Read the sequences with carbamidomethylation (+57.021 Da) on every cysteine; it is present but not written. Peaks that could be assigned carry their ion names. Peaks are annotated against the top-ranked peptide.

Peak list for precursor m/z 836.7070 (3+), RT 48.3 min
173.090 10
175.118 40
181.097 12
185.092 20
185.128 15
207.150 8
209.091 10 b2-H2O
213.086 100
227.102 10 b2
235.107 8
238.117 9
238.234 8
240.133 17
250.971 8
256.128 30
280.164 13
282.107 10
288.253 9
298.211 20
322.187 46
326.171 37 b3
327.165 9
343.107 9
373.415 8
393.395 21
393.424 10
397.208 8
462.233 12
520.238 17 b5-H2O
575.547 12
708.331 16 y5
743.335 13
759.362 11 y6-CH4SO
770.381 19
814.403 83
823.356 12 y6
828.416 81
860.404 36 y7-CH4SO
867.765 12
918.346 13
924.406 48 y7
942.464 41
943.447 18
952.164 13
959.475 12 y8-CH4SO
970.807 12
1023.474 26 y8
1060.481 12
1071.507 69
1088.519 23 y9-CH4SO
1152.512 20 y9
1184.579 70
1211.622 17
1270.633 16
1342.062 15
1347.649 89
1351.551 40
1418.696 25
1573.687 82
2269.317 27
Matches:
* EPVPDLAM(ox)GDDSIEVTDEM(ox)REK (confidence 0.90)
Theoretical neutral mass: 2507.1044 Da
Error: -2.1 ppm
Bonds covered: 7 of 21
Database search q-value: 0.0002
Stretches of unproven order: E1-P2, P4-I13, E18-K22
Likely also present: SPAAYLENPVEEQAR/2 at m/z 837.41, with 175.118 y1; 185.092 b2; 256.128 b3; 327.165 b4; 828.416 y7; 942.464 y8; 943.447 b9; 1071.507 y9; 1184.579 y10; 1347.649 y11

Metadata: The sample originates from Schistosoma mansoni. Conditions of this sample: material: esophageal fragment of adult worm; time: adult, 45 days after mouse infection. Digest: trypsin. MS used: Q Exactive HF.